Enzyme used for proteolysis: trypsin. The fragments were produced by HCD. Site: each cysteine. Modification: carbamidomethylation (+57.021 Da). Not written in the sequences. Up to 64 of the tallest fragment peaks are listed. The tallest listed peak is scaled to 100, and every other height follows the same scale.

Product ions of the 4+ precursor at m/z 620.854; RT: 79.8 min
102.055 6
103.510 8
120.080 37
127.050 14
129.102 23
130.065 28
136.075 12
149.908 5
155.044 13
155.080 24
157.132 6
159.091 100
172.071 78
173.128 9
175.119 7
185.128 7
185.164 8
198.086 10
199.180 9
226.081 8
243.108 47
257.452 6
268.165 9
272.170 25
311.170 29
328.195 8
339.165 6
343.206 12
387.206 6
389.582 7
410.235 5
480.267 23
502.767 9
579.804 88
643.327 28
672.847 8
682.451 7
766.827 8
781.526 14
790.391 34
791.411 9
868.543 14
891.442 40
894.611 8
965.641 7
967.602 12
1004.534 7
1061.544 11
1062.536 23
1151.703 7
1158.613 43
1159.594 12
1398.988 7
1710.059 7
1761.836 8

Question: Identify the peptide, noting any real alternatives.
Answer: GNALVVLRSLLWPGLTFYHAPR, near certain

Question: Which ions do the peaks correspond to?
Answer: 120.080 F immonium | 136.075 Y immonium | 155.044 b2-NH3 | 155.080 int. PG | 157.132 int. AL-CO | 159.091 W immonium | 172.071 b2 | 175.119 y1 | 185.128 int. AL | 226.081 b3-NH3 | 243.108 b3 | 268.165 int. PGL | 272.170 y2 | 339.165 b4-NH3 | 343.206 y3 | 480.267 y4 | 502.767 y8^2 | 579.804 y10^2 | 643.327 y5 | 672.847 y11^2 | 790.391 y6 | 891.442 y7 | 1004.534 y8 | 1061.544 y9 | 1158.613 y10

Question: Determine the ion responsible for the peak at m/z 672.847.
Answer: The ion y11^2 gives the peak at m/z 672.847; it corresponds to the last 11 residues (WPGLTFYHAPR), charge 2+.